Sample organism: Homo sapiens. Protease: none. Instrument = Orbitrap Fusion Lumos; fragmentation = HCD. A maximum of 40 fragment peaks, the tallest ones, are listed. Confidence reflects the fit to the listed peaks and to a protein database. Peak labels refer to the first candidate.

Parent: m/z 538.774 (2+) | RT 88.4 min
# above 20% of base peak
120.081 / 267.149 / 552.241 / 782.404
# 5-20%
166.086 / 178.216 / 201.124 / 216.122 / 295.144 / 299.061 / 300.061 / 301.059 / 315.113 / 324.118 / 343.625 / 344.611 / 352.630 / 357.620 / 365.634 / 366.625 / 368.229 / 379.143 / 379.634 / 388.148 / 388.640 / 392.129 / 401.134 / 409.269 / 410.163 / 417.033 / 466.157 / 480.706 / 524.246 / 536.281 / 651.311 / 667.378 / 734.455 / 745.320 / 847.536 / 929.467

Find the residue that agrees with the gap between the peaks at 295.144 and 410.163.
The step is 115.019; aspartate (D) has residue mass 115.027 and matches it.

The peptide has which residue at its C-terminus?
Leucine or isoleucine [L/I].

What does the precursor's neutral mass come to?
Subtract 1.00728 from the m/z and multiply the result by 2: 1075.533 Da.

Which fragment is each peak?
y3+ (368.229) | y6+ (667.378) | y7+ (782.404) | y8+ (929.467) | b2+ (295.144) | b3+ (410.163) | a2+ (267.149) | immonium F (120.081)

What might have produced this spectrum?
- FFDALDHVI - very strong

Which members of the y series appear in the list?
y3, y6, y7 and y8.